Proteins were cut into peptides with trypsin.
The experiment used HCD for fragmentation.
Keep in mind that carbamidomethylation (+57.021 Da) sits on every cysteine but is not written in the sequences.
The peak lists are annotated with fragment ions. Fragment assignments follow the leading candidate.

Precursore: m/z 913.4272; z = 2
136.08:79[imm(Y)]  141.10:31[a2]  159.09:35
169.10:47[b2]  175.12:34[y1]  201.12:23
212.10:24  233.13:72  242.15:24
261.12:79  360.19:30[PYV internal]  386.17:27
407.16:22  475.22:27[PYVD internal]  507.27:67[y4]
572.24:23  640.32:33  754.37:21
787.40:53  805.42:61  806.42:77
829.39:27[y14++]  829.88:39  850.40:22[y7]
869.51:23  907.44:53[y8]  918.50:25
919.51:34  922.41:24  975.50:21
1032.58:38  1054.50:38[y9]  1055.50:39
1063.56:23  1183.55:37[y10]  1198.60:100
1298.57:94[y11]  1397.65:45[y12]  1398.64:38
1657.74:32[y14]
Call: PAPYVDEFGEVDQGFR
Confidence: 0.99
Monoisotopic mass: 1824.8319 Da | Error: +4.4 ppm | Intensity explained: 40% | Bonds covered: 9 of 15 | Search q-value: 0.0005 | Order not shown by the fragments: P1-A2, P3-Y4, E10-D12, Q13-F15